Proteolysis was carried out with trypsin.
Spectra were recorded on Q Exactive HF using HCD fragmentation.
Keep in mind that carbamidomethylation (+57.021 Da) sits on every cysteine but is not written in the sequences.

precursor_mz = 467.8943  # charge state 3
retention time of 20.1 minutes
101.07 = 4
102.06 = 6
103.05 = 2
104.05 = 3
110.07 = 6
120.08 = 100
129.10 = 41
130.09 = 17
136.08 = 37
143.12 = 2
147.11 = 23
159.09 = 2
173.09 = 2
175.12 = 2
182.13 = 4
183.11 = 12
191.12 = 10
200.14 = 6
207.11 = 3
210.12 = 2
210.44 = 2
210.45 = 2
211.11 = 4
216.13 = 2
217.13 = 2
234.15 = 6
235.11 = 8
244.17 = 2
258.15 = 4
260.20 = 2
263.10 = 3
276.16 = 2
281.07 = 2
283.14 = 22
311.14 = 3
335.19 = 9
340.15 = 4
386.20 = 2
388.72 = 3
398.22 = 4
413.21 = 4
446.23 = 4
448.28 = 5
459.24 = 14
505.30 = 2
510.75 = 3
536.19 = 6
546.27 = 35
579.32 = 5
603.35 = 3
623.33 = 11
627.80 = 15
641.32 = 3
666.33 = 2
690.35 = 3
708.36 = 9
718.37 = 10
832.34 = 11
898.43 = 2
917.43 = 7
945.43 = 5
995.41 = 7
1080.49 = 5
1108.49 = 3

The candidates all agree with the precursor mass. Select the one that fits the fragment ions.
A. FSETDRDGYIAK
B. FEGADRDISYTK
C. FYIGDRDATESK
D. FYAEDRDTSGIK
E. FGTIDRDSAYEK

D, i.e. FYAEDRDTSGIK. Ion types: b and y; matched: 3 for A, 2 for B, 5 for C, 9 for D and 4 for E.

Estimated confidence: 0.99
Peak assignments:
| m/z | ion |
|---|---|
| 102.06 | immonium E |
| 120.08 | immonium F |
| 129.10 | y1-18 |
| 130.09 | y1-17 |
| 136.08 | immonium Y |
| 147.11 | y1 |
| 207.11 | YA-28 internal |
| 235.11 | YA internal |
| 258.15 | SGI internal |
| 260.20 | y2 |
| 283.14 | a2 |
| 311.14 | b2 |
| 388.72 | y7^2 |
| 446.23 | y8^2 |
| 505.30 | y5 |
| 510.75 | y9^2 |
| 546.27 | y10^2 |
| 627.80 | y11^2 |